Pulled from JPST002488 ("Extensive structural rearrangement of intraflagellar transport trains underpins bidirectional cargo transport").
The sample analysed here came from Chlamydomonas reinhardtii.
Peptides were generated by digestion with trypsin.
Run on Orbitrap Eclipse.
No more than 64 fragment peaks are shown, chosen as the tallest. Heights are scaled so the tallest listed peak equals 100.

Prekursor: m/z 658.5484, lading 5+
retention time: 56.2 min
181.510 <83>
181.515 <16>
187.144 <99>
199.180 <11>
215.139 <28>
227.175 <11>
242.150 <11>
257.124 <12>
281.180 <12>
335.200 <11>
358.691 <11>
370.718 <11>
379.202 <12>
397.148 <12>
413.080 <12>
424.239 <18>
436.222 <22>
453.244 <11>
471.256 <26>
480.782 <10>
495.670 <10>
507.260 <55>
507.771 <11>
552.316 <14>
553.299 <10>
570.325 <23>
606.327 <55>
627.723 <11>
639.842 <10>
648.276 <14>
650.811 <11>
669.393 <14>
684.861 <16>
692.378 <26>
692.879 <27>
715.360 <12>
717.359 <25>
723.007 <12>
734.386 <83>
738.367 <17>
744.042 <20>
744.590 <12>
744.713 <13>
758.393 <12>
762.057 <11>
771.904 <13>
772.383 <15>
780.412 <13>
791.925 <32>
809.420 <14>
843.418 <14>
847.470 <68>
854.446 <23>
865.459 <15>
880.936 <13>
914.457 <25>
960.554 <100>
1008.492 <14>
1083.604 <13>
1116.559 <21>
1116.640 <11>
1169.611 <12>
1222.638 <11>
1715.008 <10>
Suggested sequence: TIANAVVAADKTLDAQFSQNNGVLLQVAGTMK - 90%
PTMs: none; Calculated monoisotopic mass: 3287.7184 Da; Share of listed intensity explained: 62%; Cleavages seen: 15 of 31; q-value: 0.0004; Protein: NTF2 domain-containing protein (CHLRE_02g092400v5, A0A2K3E1D1); Organism: Chlamydomonas reinhardtii
Peak labels: 379.20 -> y(3); 436.22 -> y(4); 507.26 -> y(5); 606.33 -> y(6); 734.39 -> y(7); 847.47 -> y(8); 424.24 -> y(8)(2+); 960.55 -> y(9); 480.78 -> y(9)(2+); 1116.64 -> y(11); 780.41 -> y(15)(2+); 215.14 -> b(2); 471.26 -> b(5); 570.33 -> b(6); 669.39 -> b(7); 692.38 -> b(14)(2+); 791.93 -> b(16)(2+); 865.46 -> b(17)(2+); 717.36 -> y(7)-NH3; 358.69 -> y(7)-H2O(2+); 771.90 -> y(15)-NH3(2+); 453.24 -> b(5)-H2O; 552.32 -> b(6)-H2O; 553.30 -> b(6)-NH3; 187.14 -> a(2); 199.18 -> internal LL-CO; 227.18 -> internal LL; 242.15 -> internal LQ; 257.12 -> internal ANA; 692.88 -> b(14)(2+)+i